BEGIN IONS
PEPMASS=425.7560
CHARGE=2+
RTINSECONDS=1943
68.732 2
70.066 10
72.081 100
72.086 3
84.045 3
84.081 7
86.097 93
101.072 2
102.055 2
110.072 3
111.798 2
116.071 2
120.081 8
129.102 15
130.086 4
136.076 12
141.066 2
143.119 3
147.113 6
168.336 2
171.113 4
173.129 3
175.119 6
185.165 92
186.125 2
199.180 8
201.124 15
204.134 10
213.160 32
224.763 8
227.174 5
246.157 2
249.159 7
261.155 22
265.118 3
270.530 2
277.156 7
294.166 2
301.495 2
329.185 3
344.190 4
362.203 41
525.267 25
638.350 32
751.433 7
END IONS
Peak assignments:
V immonium	72.081
L/I immonium	86.097
a2+	185.165
y4+	362.203
b2+	213.160
y6+	638.350
y5+	525.267
y3+	261.155
y1-H2O+	129.102
Y immonium	136.076
y2+	204.134
internal LL-CO	199.180
K-NH3 immonium	84.081
y7+	751.433
internal LY	277.156
internal LY-CO	249.159
y1+	147.113
internal LL	227.174
y4-H2O+	344.190
y1-NH3+	130.086
internal YT	265.118
y2-H2O+	186.125
First choice: VLLYTGGK, confident, 99%
Chemical formula: C40H67N9O11; Theoretical neutral mass: 849.4960 Da; Precursor mass error: +1.7 ppm; Matched intensity: 85%; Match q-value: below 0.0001; Order not shown by the fragments: none

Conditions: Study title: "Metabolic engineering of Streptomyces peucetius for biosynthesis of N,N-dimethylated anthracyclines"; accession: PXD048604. The sample is from Streptomyces peucetius subsp. caesius. The digest was prepared with trypsin. The measurements used Q Exactive HF as the mass spectrometer and HCD for fragmentation.